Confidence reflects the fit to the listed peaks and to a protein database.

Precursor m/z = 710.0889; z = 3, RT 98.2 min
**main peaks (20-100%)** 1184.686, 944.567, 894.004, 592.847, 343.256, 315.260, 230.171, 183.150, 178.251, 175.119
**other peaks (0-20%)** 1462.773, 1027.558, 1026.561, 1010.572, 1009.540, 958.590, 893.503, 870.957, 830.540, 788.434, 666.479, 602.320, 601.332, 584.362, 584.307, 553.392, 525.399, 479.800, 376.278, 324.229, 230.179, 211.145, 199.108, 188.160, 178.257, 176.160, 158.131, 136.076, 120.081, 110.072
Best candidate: [TMT6plex]-LPLLYDPEK[TMT6plex]PTVER
Posterior probability: 99%
Modified residues: a TMT 6/10/11-plex tag on the N-terminus and a TMT 6/10/11-plex tag on K9 | Calculated mass: 2127.2345 Da | Error: +4.9 ppm | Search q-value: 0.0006 | Protein's organism: Desulfitobacterium hafniense | Precursor neutral mass: 2127.245 Da | Order taken from the database: P2-L3, Y5-D6, P7-E8, P10-E13
Matched peaks: 136.076 = Y immonium, 175.119 = y1, 183.150 = internal-PL-CO, 199.108 = internal-PT, 211.145 = internal-PL, 230.171 = tag ion, 315.260 = a1, 324.229 = internal-PLL, 343.256 = b1, 479.800 = y6++, 525.399 = a3, 553.392 = b3, 584.307 = y5-NH3, 584.362 = internal-PEK[TMT6plex], 592.847 = y8++, 601.332 = y5, 602.320 = internal-PLLYD, 666.479 = b4, 788.434 = y11++, 893.503 = y13++, 894.004 = y13++ iso1, 944.567 = b6, 958.590 = y6, 1184.686 = y8, 1462.773 = y10

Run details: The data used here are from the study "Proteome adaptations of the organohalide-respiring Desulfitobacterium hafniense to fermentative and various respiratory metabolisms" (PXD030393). Source organism: Desulfitobacterium hafniense DCB-2. Recorded for this sample: strain: DCB-2; material: cells; extract: OFF-Gel peptide fraction; fraction: 03. The proteins had been digested by trypsin. The fragmentation method was HCD, and the measurements were made on Orbitrap Fusion Lumos.